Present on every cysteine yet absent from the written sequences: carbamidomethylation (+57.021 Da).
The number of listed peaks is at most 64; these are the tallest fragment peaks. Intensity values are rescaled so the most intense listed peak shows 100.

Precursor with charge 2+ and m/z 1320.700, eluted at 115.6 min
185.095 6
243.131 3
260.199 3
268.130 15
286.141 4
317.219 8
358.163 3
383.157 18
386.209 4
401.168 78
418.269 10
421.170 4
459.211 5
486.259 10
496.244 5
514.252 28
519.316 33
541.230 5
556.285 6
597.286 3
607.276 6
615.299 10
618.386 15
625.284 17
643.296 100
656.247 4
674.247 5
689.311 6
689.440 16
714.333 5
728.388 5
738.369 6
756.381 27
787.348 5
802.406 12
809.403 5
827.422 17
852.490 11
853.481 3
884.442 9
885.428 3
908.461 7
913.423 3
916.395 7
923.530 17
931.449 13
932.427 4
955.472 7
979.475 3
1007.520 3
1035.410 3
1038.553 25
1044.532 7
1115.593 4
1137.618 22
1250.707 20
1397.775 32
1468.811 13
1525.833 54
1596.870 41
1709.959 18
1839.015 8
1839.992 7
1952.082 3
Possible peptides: {"(fo)-FIPSTDLEIAGAFLVDAYAVTTGLK": 0.85}
Mods: formylation on the N-terminus
Formula: C123H190N26O38
Share of listed intensity explained: 72%
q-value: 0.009
Order not fixed by the main ion series: F1-P3, S4-D6, Y18-A19, L24-K25
Peak annotations:
  643.296 internal-PSTDLE
  401.168 internal-PSTD
  1525.833 y15
  1596.870 y16
  519.316 y5
  1397.775 y13
  514.252 internal-PSTDL
  1038.553 y10
  1137.618 y11
  1250.707 y12
  1709.959 y17
  923.530 y9
  618.386 y6
  268.130 internal-PST-H2O
  1468.811 y14
  931.449 b8
  802.406 b7
  852.490 y8
  418.269 y4
  317.219 y3
  1839.015 y18
  1044.532 b9
  689.311 b6
  556.285 b5-H2O
  185.095 internal-PS
  459.211 internal-TDLE
  386.209 b3
  286.141 internal-PST
  358.163 internal-DLE
  1952.082 y19
  260.199 y2

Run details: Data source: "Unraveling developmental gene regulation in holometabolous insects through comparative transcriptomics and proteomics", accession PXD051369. Organism(s): Bombyx mori. The sample: material: whole animal; time: pupa, day 3 post-pupation; stage: pupa. Protease used: trypsin. Acquisition details: instrument Orbitrap Exploris 480, fragmentation HCD.